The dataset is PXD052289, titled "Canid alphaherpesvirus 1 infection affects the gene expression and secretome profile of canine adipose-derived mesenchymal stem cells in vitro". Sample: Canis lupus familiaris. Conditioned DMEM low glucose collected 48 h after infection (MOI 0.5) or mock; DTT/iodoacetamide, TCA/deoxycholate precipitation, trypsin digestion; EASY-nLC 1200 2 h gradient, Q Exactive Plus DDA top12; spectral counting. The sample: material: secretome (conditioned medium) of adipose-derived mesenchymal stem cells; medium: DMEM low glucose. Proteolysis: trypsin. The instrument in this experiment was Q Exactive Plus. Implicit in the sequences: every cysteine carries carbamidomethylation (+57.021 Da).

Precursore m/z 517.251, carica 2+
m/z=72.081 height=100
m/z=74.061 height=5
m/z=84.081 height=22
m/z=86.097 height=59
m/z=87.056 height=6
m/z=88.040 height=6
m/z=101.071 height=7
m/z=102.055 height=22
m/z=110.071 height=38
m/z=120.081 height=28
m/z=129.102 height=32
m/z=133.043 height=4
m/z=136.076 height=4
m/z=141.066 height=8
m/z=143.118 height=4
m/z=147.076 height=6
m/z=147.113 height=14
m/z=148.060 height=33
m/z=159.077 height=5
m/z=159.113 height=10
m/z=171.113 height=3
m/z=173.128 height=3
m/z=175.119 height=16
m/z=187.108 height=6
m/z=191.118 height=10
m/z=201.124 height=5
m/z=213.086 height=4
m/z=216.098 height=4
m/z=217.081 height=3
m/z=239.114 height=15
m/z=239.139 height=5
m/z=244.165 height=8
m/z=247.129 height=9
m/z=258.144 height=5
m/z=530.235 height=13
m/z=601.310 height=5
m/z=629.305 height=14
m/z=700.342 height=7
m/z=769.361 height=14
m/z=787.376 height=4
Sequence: HTFSGVASVE
How sure: 99%
Close rivals: none found
Elemental formula: C45H68N12O16
Calculated monoisotopic mass: 1032.4876 Da
Matched intensity: 61%
Organism: Bos taurus
Measured neutral mass: 1032.487 Da
Peptide ends: one end was not made by the enzyme
Fragment ions: imm(V) = 72.08, imm(T) = 74.06, imm(E) = 102.06, imm(H) = 110.07, imm(F) = 120.08, int AS-H2O = 141.07, int VA-CO = 143.12, y1 = 148.06, int AS = 159.08, int SV-CO = 159.11, int VA = 171.11, int SV = 187.11, b2 = 239.11, y2 = 247.13, int VAS = 258.14, b5 = 530.24, a6 = 601.31, b6 = 629.31, b7 = 700.34, b8-H2O = 769.36, b8 = 787.38